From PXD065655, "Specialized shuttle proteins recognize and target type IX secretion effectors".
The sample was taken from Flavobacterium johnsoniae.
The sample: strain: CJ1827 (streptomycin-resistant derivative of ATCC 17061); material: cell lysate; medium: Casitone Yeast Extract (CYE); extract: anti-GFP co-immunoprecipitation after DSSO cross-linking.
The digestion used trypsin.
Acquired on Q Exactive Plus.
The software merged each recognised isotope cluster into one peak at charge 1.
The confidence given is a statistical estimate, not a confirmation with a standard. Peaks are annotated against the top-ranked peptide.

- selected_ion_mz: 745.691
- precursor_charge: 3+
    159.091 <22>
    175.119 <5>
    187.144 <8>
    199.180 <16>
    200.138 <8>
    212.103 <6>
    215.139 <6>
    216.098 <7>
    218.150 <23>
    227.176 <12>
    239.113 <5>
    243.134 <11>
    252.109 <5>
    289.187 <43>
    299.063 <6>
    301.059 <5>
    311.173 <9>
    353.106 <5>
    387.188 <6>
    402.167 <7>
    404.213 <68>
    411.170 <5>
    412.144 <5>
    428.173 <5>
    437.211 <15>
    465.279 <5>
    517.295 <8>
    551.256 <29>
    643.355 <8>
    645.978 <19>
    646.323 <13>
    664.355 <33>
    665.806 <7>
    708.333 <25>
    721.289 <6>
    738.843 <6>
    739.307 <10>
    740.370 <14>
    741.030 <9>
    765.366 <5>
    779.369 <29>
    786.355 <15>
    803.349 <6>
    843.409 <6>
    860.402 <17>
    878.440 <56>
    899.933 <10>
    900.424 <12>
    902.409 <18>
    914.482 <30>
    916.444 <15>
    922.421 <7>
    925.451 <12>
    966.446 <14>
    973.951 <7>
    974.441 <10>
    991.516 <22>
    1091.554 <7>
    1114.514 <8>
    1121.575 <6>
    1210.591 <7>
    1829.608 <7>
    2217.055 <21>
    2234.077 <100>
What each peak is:
ion	m/z
b8+	878.440
y3+	289.187
b5+	551.256
b7+	779.369
y2+	218.150
b9+	991.516
y17+++	645.978
b4+	437.211
b12++	646.323
y16++	899.933
y2-H2O+	200.138
b17++	973.951
Matches:
#1 LGEHNIDVLEGNEQFINAAK + an aluminium ion in place of three protons (+23.958 Da) (site open) | 0.40
Observed mass: 2234.051 Da